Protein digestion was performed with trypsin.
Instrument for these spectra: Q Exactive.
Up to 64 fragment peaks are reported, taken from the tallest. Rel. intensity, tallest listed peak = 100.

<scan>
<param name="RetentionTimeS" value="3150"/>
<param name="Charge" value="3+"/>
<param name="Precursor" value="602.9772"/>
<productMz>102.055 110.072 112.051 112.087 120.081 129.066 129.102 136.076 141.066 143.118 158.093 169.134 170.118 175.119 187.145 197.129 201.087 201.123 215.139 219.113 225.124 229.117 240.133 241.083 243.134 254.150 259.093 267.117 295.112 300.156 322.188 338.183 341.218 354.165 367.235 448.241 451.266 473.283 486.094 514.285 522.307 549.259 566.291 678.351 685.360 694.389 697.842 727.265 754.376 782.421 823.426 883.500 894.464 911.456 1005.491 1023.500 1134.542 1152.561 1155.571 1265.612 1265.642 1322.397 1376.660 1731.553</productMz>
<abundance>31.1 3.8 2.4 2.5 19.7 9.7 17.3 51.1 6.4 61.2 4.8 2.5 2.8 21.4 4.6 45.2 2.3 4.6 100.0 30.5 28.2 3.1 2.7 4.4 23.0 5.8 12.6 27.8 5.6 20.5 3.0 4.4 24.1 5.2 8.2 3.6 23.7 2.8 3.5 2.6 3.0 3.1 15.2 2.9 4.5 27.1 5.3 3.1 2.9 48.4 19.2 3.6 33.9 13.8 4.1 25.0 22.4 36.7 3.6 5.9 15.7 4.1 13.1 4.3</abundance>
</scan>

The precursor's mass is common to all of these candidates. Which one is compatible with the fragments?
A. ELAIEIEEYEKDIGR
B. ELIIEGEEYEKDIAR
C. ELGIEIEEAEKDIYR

C, that is, ELGIEIEEAEKDIYR.

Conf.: firm, 99%
Assigned peaks:
102.055 → a1+
112.087 → imm R-NH3
136.076 → imm Y
158.093 → y1-NH3+
175.119 → y1+
201.087 → internal EA
201.123 → internal DI-CO
215.139 → a2+
225.124 → b2-H2O+
229.117 → internal DI
241.083 → internal EE-H2O
243.134 → b2+
259.093 → internal EE
300.156 → b3+
338.183 → y2+
451.266 → y3+
549.259 → y4-NH3+
566.291 → y4+
694.389 → y5+
697.842 → y11++
754.376 → y12++
823.426 → y6+
894.464 → y7+
1005.491 → y8-H2O+
1023.500 → y8+
1134.542 → y9-H2O+
1152.561 → y9+
1265.642 → y10+
1376.660 → y11-H2O+